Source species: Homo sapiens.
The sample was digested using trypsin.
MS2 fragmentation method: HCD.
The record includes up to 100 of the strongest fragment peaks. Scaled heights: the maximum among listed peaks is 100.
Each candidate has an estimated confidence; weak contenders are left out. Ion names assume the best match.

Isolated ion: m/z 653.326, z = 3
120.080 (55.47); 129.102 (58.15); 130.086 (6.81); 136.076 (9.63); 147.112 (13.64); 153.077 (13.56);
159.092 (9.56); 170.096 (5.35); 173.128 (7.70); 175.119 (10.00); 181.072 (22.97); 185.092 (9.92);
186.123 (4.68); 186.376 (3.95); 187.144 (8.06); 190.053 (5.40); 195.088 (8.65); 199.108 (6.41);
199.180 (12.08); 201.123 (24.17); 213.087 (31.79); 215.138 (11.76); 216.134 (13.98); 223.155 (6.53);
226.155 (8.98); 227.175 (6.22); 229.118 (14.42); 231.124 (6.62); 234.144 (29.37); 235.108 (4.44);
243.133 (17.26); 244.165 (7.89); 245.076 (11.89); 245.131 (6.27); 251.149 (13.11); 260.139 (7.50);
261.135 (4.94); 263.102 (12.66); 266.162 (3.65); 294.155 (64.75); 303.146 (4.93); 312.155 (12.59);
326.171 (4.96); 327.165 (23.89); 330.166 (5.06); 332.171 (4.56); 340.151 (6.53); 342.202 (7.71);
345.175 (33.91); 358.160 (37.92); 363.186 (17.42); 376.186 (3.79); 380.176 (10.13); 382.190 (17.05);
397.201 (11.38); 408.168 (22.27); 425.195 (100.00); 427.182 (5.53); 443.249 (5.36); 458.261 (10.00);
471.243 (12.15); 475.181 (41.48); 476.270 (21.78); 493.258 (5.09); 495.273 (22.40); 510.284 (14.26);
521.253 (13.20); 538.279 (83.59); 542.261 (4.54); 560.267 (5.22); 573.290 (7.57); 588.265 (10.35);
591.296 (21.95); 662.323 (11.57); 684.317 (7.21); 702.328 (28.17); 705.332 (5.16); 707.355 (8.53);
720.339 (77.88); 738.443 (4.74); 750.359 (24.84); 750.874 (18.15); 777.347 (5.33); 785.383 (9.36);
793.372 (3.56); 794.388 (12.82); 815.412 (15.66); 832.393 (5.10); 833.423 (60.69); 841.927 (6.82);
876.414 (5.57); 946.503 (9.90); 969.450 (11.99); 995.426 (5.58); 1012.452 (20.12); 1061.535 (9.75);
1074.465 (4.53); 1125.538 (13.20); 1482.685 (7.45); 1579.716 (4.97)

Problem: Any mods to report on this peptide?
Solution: Yes (carbamylation on the N-terminus).

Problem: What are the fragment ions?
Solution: 147.11 y1 +K, 234.14 y2 +S, 363.19 y3 +E, 476.27 y4 +I, 591.30 y5 +D, 720.34 y6 +E, 833.42 y7 +L, 946.50 y8 +L, 1061.54 y9 +D, 662.32 y11^2 +DF, 181.07 b1 +(carb)-H, 294.16 b2 +L, 425.20 b3 +M, 538.28 b4 +L, 750.36 b6 +PD, 1012.45 b8 +FD, 1125.54 b9 +L, 1482.69 b12 +LED, 129.10 y1-H2O, 130.09 y1-NH3, 216.13 y2-H2O, 345.18 y3-H2O, 458.26 y4-H2O, 573.29 y5-H2O, 702.33 y6-H2O, 815.41 y7-H2O, 153.08 a1, 266.16 a2, 397.20 a3, 510.28 a4, 185.09 PD-CO internal, 199.18 LL-CO internal, 201.12 DL-CO internal, 213.09 PD internal, 215.14 LE-CO internal, 227.18 LL internal, 229.12 DL internal, 235.11 DF-CO internal, 243.13 LE internal, 245.08 ED internal, 245.13 LM internal, 263.10 DF internal, 312.16 IES-H2O internal, 326.17 LPD internal, 330.17 IES internal, 340.15 LED-H2O internal, 342.20 DLL internal, 358.16 LED internal, 376.19 FDL internal, 471.24 DLLE internal, 475.18 PDFD internal, 588.27 PDFDL internal, 120.08 imm F

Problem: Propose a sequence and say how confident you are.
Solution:
1. (carb)-HLMLPDFDLLEDIESK, almost certain

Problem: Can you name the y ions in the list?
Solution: y1, y2, y3, y4, y5, y6, y7, y8, y9 and y11.